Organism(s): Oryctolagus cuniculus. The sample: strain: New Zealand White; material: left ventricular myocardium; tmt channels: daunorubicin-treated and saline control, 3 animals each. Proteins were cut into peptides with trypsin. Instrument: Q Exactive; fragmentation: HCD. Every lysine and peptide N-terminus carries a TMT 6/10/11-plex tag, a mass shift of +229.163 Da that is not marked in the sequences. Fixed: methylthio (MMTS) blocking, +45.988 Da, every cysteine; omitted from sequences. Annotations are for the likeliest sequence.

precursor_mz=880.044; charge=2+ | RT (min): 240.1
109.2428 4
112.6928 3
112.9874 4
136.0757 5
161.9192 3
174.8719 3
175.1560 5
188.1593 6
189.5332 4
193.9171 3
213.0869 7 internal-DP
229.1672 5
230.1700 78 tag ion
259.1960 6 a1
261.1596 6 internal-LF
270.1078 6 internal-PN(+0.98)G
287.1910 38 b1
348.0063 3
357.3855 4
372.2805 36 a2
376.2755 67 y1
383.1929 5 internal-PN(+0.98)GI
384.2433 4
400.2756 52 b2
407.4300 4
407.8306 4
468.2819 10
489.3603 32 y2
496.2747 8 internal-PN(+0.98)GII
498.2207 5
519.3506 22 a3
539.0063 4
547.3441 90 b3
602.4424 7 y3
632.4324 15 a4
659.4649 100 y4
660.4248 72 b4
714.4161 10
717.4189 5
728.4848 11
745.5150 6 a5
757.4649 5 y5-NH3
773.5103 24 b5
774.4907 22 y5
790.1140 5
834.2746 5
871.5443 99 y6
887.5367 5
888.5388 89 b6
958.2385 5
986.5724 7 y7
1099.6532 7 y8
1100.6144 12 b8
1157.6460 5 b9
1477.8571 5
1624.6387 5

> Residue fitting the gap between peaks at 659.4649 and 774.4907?
The observed gap, 115.0258, agrees with the residue mass of asparagine (N) with deamidation, 115.0269.

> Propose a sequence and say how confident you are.
- GLFIIDPN(+0.98)GIIK, near certain

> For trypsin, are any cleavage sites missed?
No missed cleavages.

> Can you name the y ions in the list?
y1, y2, y3, y4, y5, y6, y7 and y8.

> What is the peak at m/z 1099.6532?
m/z 1099.6532 is y8: the last 8 residues (IDPNGIIK), charge 1+.

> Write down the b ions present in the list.
b1, b2, b3, b4, b5, b6, b8 and b9.